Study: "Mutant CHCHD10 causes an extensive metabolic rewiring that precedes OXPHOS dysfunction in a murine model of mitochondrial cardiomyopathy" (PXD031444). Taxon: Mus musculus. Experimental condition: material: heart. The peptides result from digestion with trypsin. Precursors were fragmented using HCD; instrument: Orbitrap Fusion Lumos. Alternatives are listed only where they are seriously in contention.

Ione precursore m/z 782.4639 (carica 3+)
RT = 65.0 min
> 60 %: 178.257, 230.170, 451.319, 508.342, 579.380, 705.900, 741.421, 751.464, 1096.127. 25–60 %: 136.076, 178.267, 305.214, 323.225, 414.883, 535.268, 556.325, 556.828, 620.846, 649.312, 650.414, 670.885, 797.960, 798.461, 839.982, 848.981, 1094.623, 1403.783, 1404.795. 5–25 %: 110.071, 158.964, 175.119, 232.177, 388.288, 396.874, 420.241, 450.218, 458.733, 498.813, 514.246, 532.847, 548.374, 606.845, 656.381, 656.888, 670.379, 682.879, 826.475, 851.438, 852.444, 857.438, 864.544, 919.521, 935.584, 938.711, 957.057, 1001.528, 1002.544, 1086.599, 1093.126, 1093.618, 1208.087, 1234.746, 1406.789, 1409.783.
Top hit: (+304.21)-QMK(+304.21)N(+0.98)EVAALTAAGK(+304.21) - 0.95
Modified residues: a TMTpro tag on the N-terminus, a TMTpro tag on K3, deamidation on N4 and a TMTpro tag on K14
Formula: C84[13C]21H180N20[15N]6O30S
Theoretical neutral mass: 2344.3606 Da
Share of listed intensity explained: 45%
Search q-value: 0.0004
Taxon: Mus musculus
Peak labels: b8^2 (741.421) | b7^2 (705.900) | y2 (508.342) | y1 (451.319) | y3 (579.380) | y5 (751.464) | b5^2 (620.846) | y4 (650.414) | b9^2 13C (798.461) | b6^2 13C (670.885) | b9^2 (797.960) | tag ion (305.214) | b4^2 13C (556.828) | b4-17 (1094.623) | b4^2 (556.325) | y7 (935.584) | b6^2 (670.379) | b12^2 (919.521) | y6 (864.544) | b3^2 (498.813) | y10 (1234.746) | y13^2 (957.057)